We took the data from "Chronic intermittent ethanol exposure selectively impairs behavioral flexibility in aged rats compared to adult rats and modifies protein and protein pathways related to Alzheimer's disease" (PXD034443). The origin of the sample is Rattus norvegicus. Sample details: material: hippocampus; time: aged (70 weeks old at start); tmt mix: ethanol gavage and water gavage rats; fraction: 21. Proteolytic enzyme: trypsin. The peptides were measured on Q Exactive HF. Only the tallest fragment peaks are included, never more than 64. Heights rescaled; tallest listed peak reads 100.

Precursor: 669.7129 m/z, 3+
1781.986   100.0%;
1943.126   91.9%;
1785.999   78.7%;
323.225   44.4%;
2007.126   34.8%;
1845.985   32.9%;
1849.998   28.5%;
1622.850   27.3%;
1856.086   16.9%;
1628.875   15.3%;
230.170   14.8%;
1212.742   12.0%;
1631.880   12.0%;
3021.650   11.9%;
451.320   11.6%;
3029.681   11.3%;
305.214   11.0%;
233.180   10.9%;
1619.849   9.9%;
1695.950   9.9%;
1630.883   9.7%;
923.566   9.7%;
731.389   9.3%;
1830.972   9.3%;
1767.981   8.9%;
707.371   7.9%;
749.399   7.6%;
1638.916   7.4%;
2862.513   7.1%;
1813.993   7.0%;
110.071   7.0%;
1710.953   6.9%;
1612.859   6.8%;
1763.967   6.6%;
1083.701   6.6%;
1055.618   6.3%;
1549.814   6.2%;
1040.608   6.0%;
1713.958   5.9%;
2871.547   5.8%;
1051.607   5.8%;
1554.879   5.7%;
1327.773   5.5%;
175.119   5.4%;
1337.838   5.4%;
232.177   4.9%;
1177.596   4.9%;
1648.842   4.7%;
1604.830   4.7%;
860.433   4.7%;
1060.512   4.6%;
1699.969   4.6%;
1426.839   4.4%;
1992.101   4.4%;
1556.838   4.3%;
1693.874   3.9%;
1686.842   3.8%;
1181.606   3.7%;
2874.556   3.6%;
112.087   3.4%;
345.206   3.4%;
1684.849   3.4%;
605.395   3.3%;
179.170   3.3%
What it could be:
1) (tmtpro)-M(ox)EVDEAEK(tmtpro)K(tmtpro) - 0.90
Chemical formula: C68[13C]21H150N14[15N]6O28S; Monoisotopic mass: 2006.1176 Da; Species: Rattus norvegicus; Measured neutral mass: 2006.117 Da
Matched peaks:
1781.986   100.0% (none);
1943.126   91.9% (none);
1785.999   78.7% (none);
323.225   44.4% (none);
2007.126   34.8% (precursor);
1845.985   32.9% (none);
1849.998   28.5% (none);
1622.850   27.3% (none);
1856.086   16.9% (none);
1628.875   15.3% (none);
230.170   14.8% (none);
1212.742   12.0% (y5);
1631.880   12.0% (none);
3021.650   11.9% (none);
451.320   11.6% (y1);
3029.681   11.3% (none);
305.214   11.0% (cleaved tag);
233.180   10.9% (none);
1619.849   9.9% (none);
1695.950   9.9% (none);
1630.883   9.7% (none);
923.566   9.7% (none);
731.389   9.3% (b4-CH4SO);
1830.972   9.3% (none);
1767.981   8.9% (none);
707.371   7.9% (none);
749.399   7.6% (none);
1638.916   7.4% (none);
2862.513   7.1% (none);
1813.993   7.0% (none);
110.071   7.0% (none);
1710.953   6.9% (none);
1612.859   6.8% (none);
1763.967   6.6% (none);
1083.701   6.6% (y4);
1055.618   6.3% (none);
1549.814   6.2% (none);
1040.608   6.0% (none);
1713.958   5.9% (none);
2871.547   5.8% (none);
1051.607   5.8% (none);
1554.879   5.7% (none);
1327.773   5.5% (y6);
175.119   5.4% (none);
1337.838   5.4% (none);
232.177   4.9% (none);
1177.596   4.9% (none);
1648.842   4.7% (none);
1604.830   4.7% (none);
860.433   4.7% (b5-CH4SO);
1060.512   4.6% (b7-CH4SO);
1699.969   4.6% (none);
1426.839   4.4% (y7);
1992.101   4.4% (none);
1556.838   4.3% (none);
1693.874   3.9% (none);
1686.842   3.8% (none);
1181.606   3.7% (none);
2874.556   3.6% (none);
112.087   3.4% (none);
345.206   3.4% (none);
1684.849   3.4% (none);
605.395   3.3% (none);
179.170   3.3% (none)